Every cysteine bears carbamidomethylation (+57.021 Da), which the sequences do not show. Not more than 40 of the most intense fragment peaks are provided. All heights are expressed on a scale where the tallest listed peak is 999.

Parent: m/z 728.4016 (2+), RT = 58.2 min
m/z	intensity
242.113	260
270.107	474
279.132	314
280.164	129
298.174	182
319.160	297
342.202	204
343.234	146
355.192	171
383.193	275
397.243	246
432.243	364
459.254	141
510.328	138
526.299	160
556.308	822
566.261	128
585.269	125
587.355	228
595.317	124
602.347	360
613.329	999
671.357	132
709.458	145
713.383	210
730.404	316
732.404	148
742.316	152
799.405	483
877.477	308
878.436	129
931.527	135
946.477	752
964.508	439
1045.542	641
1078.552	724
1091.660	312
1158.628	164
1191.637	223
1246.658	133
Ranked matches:
  LPSIVFWGPPGTGK (confidence 0.99)
Modifications: none
Monoisotopic mass: 1454.7922 Da
Precursor error: -2.4 ppm
Intensity explained: 41%
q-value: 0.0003
Measured neutral mass: 1454.789 Da
Order not shown by the fragments: L1-S3, P10-K14
Identified fragments:
mz,ion
459.254,y5+
556.308,y6+
613.329,y7+
799.405,y8+
946.477,y9+
1045.542,y10+
1158.628,y11+
298.174,b3+
510.328,b5+
595.317,y7-H2O+
280.164,b3-H2O+
397.243,PSIV internal

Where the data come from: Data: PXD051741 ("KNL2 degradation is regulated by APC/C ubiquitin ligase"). Sample organism: Arabidopsis thaliana. Conditions of this sample: extract: IgG bead affinity purification, in-gel tryptic digest. Digestion of the proteins employed trypsin. Instrument for these spectra: maXis.